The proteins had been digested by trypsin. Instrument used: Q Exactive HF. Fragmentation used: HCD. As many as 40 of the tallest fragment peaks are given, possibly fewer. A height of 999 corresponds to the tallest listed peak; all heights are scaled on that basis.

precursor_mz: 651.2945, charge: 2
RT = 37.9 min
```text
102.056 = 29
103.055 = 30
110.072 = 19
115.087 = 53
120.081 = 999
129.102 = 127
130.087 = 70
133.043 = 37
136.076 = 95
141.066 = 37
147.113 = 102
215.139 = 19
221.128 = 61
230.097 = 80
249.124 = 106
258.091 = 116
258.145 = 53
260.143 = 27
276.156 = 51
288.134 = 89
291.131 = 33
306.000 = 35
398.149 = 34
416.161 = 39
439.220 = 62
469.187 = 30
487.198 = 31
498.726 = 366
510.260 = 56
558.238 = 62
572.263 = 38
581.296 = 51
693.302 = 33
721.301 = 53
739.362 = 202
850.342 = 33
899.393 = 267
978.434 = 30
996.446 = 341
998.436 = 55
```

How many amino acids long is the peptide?
A total of 12 residues.

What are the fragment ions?
* 102.056 = E immonium
* 120.081 = F immonium
* 129.102 = y1-H2O
* 130.087 = y1-NH3
* 133.043 = C(cam) immonium
* 136.076 = Y immonium
* 141.066 = b2-H2O
* 147.113 = y1
* 221.128 = internal-TF-CO
* 230.097 = internal-PC(cam)-CO
* 249.124 = internal-TF
* 258.091 = internal-PC(cam)
* 258.145 = y2-H2O
* 276.156 = y2
* 288.134 = b3-H2O
* 416.161 = internal-PC(cam)GT
* 439.220 = y3
* 487.198 = internal-PC(cam)GTA
* 498.726 = y9++
* 510.260 = y4
* 558.238 = internal-PC(cam)GTAA
* 572.263 = y10++
* 581.296 = y5
* 693.302 = a7
* 721.301 = b7
* 739.362 = y7
* 899.393 = y8
* 978.434 = y9-H2O
* 996.446 = y9

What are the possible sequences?
GTFPC(cam)GTAAYEK
Match confidence: 0.99